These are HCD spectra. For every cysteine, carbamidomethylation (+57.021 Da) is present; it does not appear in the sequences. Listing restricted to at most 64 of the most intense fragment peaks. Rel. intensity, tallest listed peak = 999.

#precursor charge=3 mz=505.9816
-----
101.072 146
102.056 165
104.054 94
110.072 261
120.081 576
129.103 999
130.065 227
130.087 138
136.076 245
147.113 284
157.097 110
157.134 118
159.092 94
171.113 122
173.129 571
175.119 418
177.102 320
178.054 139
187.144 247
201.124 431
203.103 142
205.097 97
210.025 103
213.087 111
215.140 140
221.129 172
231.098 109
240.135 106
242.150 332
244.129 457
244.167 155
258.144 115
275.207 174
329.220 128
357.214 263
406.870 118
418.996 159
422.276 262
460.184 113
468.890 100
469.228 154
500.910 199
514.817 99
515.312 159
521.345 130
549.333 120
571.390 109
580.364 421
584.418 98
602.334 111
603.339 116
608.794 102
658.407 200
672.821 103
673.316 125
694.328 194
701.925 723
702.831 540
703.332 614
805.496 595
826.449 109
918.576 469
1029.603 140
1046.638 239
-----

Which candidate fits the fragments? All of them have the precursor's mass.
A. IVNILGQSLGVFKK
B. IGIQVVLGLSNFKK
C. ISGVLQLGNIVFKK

ISGVLQLGNIVFKK, option C.

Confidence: confident
What each peak is: {"y1+ +K": 147.11, "y2+ +K": 275.21, "y3+ +F": 422.28, "y4+ +V": 521.35, "y7+ +GNI": 805.50, "y8+ +L": 918.58, "y9+ +Q": 1046.64, "y10++ +L": 580.36, "y12++ +GV": 658.41, "y13++ +S": 701.93, "b2+ +IS": 201.12, "b3+ +G": 258.14, "b4+ +V": 357.21, "y1-H2O+": 129.10, "y1-NH3+": 130.09, "y9-NH3+": 1029.60, "y9-NH3++": 515.31, "b3-H2O+": 240.14, "a2+": 173.13, "a4+": 329.22, "int. GV": 157.10, "int. LG": 171.11, "int. LQ": 242.15, "int. SGV": 244.13, "imm(Q)": 101.07, "imm(F)": 120.08}